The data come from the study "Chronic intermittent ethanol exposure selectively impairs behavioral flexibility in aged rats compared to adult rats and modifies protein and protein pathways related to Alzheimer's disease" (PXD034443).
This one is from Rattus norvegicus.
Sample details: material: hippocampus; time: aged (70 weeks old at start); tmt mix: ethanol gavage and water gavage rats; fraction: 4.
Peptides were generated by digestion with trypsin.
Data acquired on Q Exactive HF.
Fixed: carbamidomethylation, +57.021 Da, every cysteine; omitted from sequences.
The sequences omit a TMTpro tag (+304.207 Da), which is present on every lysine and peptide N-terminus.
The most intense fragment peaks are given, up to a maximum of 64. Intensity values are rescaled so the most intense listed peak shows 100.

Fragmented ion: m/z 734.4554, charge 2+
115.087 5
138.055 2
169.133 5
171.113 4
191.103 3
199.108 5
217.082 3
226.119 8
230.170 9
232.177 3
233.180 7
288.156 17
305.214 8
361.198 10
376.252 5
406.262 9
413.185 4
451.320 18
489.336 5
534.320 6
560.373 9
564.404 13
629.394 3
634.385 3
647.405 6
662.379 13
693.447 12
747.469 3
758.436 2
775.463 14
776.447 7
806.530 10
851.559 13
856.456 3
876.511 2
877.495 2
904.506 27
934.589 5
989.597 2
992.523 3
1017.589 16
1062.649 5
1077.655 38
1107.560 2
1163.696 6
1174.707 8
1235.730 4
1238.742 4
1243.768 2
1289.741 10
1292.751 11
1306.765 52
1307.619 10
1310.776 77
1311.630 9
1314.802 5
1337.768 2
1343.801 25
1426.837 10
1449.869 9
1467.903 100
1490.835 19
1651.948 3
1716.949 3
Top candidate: TQQLELK
Assignment confidence: weak
Also possible: TQQLEIK (weak)
Neutral mass: 1466.896 Da
Ions assigned for the leading candidate: 1467.903: p+, 904.506: b5+, 451.320: y1+, 1017.589: b6+, 775.463: b4+, 662.379: b3+, 564.404: y2+, 693.447: y3+, 806.530: y4+, 406.262: b1+, 305.214: whole tag, 534.320: b2+, 934.589: y5+, 1062.649: y6+, 747.469: a4+, 634.385: a3+, 876.511: a5+, 758.436: b4-NH3+, 989.597: a6+